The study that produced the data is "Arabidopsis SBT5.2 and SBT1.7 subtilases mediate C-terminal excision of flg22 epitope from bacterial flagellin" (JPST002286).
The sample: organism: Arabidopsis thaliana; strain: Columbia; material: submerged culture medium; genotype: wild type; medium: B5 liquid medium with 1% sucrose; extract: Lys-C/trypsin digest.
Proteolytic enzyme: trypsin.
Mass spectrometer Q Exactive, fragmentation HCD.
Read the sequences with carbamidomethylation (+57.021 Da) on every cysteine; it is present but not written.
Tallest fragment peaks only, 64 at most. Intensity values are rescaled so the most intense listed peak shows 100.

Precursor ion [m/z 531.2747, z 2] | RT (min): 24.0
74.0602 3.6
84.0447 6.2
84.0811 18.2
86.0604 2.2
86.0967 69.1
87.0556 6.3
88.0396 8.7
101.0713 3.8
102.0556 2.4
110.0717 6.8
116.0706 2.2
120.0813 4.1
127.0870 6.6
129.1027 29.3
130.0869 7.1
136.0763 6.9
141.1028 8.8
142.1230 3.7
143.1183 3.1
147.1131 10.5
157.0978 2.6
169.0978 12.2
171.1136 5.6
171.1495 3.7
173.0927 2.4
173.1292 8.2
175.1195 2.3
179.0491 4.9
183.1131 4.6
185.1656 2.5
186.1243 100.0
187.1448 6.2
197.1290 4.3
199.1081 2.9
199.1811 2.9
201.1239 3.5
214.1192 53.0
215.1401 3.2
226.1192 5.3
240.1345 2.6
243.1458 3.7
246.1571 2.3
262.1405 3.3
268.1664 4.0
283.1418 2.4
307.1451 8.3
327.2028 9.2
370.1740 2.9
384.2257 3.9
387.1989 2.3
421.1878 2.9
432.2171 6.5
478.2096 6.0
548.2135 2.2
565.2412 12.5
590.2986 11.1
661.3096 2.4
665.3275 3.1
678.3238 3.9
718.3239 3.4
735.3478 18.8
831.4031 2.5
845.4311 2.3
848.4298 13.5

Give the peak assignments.
84.0811,K-NH3 immonium
86.0967,L/I immonium
87.0556,a1
143.1183,IG-CO internal
171.1136,IG internal
173.1292,LS-CO internal
179.0491,y1
183.1131,LS-H2O internal
186.1243,a2
201.1239,LS internal
214.1192,b2
243.1458,NK internal
307.1451,y2
327.2028,b3
384.2257,b4
387.1989,SGNK internal
421.1878,y3
478.2096,y4
548.2135,y5-NH3
565.2412,y5
678.3238,y6
718.3239,y7-NH3
735.3478,y7
831.4031,y8-NH3
848.4298,y8

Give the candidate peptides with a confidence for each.
NVIGLSGNKC, probability 0.99

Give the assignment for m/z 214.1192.
What appears at m/z 214.1192 is b2, namely the first 2 residues (NV), charge 1+.